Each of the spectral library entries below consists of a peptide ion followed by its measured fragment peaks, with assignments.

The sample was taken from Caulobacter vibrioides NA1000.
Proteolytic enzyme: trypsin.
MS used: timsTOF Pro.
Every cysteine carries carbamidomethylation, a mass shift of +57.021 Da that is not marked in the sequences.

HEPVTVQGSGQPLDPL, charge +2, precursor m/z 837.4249
229.156[29] = y2
267.111[4] = b2
325.153[4]
326.172[36] = y3-H2O
330.134[4]
332.177[5]
344.179[28] = y3
438.140[4]
440.244[4]
441.204[4]
458.185[4]
458.203[5]
463.228[9] = b4
468.235[5] = b9++
487.742[5] = b10-H2O++
511.251[6]
554.311[39]
554.317[64] = y5
557.125[5]
558.113[3]
560.770[9] = b11++
561.278[9]
561.743[3]
564.275[5] = b5
564.313[4]
594.112[4]
598.327[3]
638.275[4]
639.035[4]
643.153[3]
645.328[10] = b6-H2O
647.340[3]
648.347[16]
651.310[3]
651.379[3]
651.848[5]
652.713[7]
655.308[16]
655.342[7]
657.167[6]
657.321[3] = b13-NH3++
657.350[5]
658.727[7]
663.341[5] = b6
664.344[6]
664.751[5]
665.834[5] = b13++
666.838[8]
667.350[7]
669.684[4]
675.157[4]
682.297[11]
684.306[5]
687.308[3]
688.330[4]
705.338[4]
705.691[5]
708.770[4]
714.845[5] = b14-NH3++
730.706[3]
734.319[3]
740.395[3]
752.252[5]
752.430[4]
760.173[3]
761.440[8]
764.414[4]
783.364[4]
784.365[11]
791.400[34] = b7
792.351[7]
800.224[3]
808.407[5] = y8-H2O
820.940[3]
828.932[11]
829.355[3]
848.416[5] = b8
862.513[4]
883.447[10] = y9
917.533[3]
933.671[6]
935.466[10] = b9
936.446[8]
981.497[3]
1011.463[3]
1011.501[14] = y10
1092.536[4] = a11
1093.542[6] = y11-NH3
1096.381[3]
1120.541[59] = b11
1121.546[100]
1211.666[3]
1217.584[18] = b12
1234.638[3]
1310.660[3]
1330.668[11] = b13
1445.700[60] = b14
1446.743[4]
1447.717[13]
1673.842[52] = prec
Confidence: 99%

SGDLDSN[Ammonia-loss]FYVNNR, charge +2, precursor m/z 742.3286
242.076[5] = b3-H2O
246.143[5]
289.163[10] = y2
316.150[5] = int(LDS)
324.125[4]
326.147[4]
345.179[5] = a4
354.139[5]
373.178[4] = b4
375.117[6]
382.171[4]
386.184[4] = y3-NH3
397.161[4]
403.198[16]
403.206[32] = y3
403.223[5]
429.135[5]
447.141[4]
452.144[4]
470.183[7] = b5-H2O
479.187[4]
486.288[4]
487.245[6]
489.191[5]
490.207[8]
502.261[17]
502.274[44] = y4
512.209[5]
532.245[4]
536.751[6]
538.164[6]
539.212[7]
540.209[7]
541.192[5]
549.126[4]
557.211[4] = b6-H2O
575.234[14] = b6
582.193[4]
585.253[4]
596.260[5]
604.272[4] = y10-NH3++
611.216[4]
626.250[4]
627.301[6]
637.243[4]
641.782[9]
644.250[13] = a7
648.304[6] = y5-NH3
649.279[6]
653.284[5]
654.237[14] = b7-H2O
661.807[6]
665.334[81] = y5
667.768[5]
671.213[4]
672.241[20] = b7
672.260[4]
676.314[4]
681.017[4]
684.781[6]
687.296[4]
698.810[4] = y12++
702.313[4]
710.807[5]
711.855[4]
719.331[5]
719.811[4]
724.816[7]
725.798[8]
728.337[4]
729.337[5]
733.230[5]
733.286[4]
733.325[31] = prec-H2O++
733.815[15] = prec-NH3++
734.779[6]
744.053[4]
790.317[13]
801.302[13] = b8-H2O
812.405[44] = y6
812.441[4]
813.373[7]
819.310[7] = b8
836.337[4]
838.320[7]
927.433[9]
928.453[7]
954.384[5] = a9
980.416[4]
982.355[9]
982.378[14] = b9
996.460[19] = y8
999.395[5]
1081.451[9] = b10
1092.483[4]
1111.485[16] = y9
1112.473[12]
1135.508[5]
1223.573[19]
1483.650[100] = prec
Confidence: 90%